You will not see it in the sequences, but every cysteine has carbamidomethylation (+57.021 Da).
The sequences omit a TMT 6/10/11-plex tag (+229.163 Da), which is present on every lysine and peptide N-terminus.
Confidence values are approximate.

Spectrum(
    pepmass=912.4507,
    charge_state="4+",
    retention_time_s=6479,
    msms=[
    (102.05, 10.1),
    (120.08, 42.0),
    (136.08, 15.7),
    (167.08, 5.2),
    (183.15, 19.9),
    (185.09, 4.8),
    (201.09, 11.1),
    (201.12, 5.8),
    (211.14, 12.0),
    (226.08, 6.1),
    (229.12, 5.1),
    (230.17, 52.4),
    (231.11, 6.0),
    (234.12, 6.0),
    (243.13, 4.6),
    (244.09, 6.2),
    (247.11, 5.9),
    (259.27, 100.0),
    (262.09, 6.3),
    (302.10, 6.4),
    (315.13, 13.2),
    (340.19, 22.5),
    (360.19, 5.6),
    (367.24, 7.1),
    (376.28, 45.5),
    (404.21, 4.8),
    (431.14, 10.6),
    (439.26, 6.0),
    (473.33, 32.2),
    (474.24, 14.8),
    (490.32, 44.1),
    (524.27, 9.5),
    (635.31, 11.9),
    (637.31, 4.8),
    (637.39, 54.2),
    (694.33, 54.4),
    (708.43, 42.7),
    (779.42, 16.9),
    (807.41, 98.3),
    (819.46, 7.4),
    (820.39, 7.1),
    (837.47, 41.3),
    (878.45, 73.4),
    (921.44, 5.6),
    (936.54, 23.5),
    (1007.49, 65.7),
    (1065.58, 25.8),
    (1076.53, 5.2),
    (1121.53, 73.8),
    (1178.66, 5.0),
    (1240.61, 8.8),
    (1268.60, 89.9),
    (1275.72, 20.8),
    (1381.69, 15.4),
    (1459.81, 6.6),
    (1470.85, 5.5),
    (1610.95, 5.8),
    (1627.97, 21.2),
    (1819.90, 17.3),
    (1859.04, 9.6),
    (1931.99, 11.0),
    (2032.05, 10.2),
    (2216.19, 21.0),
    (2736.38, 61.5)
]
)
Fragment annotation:
ion	m/z
imm(E)	102.05
imm(F)	120.08
imm(Y)	136.08
PS-H2O internal	167.08
PI-CO internal	183.15
PS internal	185.09
AE internal	201.09
EV-CO internal	201.12
PI internal	211.14
EN-H2O internal	226.08
EV internal	229.12
whole tag	230.17
IE internal	243.13
EN internal	244.09
AEN internal	315.13
PIE internal	340.19
y1	376.28
PIEV internal	439.26
b2	474.24
y2	490.32
PSPIE internal	524.27
b3	637.31
y3	637.39
b4	694.33
y4	708.43
a5	779.42
b5	807.41
y5-H2O	819.46
y5	837.47
b6	878.45
y6	936.54
b7	1007.49
y7	1065.58
b8	1121.53
a9	1240.61
b9	1268.60
y9	1275.72
b10	1381.69
y11	1459.81
Ranked matches: {"EDYGIAENFLYTLNGEEPSPIEVEAFNK": "probable"}
Molecular formula: C160[13C]8H250N34[15N]2O54 | Mass error: -10.8 ppm | Explained intensity: 74% | Backbone bonds with an ion: 18 of 27 | Taxon: Bacillus subtilis

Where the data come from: Organism: Bacillus subtilis PY79. Protease used: trypsin. Note that the instrument was Orbitrap Fusion.